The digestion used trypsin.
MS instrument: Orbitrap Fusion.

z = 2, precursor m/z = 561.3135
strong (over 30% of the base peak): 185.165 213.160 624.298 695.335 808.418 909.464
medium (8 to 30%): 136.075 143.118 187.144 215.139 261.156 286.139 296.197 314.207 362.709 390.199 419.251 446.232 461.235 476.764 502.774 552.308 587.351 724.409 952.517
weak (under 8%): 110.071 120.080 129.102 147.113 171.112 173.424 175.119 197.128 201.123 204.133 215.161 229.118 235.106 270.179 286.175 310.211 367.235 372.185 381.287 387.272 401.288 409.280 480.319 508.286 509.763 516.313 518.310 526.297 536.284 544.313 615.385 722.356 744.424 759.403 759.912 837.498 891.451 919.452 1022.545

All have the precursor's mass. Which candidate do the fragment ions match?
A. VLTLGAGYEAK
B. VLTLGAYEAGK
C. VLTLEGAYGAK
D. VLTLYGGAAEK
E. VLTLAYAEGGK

E, that is, VLTLAYAEGGK.

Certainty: 99%
Ions assigned:
  129.102 y1-H2O
  136.075 immonium Y
  147.113 y1
  185.165 a2
  187.144 int. LT-CO
  197.128 int. LT-H2O
  204.133 y2
  213.160 b2
  215.139 int. LT
  235.106 int. AY
  261.156 y3
  286.175 int. TLA
  296.197 b3-H2O
  314.207 b3
  372.185 y4-H2O
  390.199 y4
  409.280 b4-H2O
  446.232 y9-H2O²⁺
  461.235 y5
  480.319 b5-H2O
  502.774 y10-H2O²⁺
  552.308 parent-H2O²⁺
  624.298 y6
  695.335 y7
  808.418 y8
  891.451 y9-H2O
  909.464 y9
  1022.545 y10
Likely also present: AVDLHADLLR (2+), giving b2 171.112, y1 175.119, b3 286.139, y3 401.288, y4 516.313, b5 536.284, y5 587.351, y6 724.409, y7 837.498, y8 952.517